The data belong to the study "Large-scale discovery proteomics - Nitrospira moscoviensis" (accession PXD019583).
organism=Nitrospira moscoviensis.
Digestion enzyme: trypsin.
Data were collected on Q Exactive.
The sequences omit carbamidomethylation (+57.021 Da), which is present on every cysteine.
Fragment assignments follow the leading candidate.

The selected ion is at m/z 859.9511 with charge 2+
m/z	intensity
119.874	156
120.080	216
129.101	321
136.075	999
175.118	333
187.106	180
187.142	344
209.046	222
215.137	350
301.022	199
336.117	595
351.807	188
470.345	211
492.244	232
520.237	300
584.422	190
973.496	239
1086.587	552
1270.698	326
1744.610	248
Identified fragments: 175.118 (y1), 973.496 (y9), 1086.587 (y10), 1270.698 (y12), 336.117 (b3), 520.237 (b5), 492.244 (a5), 136.075 (Y immonium)
Candidates:
1. DGYLAILDKGNEAAIR: 0.90
Modifications: none | Calculated mass: 1717.8999 Da | Error: -7.1 ppm | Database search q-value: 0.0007 | Protein: Putative Outer membrane chaperone Skp (NITMOv2_3538, A0A0K2GG53) | Protein positions: 140-155 | Organism: Nitrospira moscoviensis | Precursor neutral mass: 1717.888 Da | Residues whose order the peaks leave open: D1-Y3, D8-I15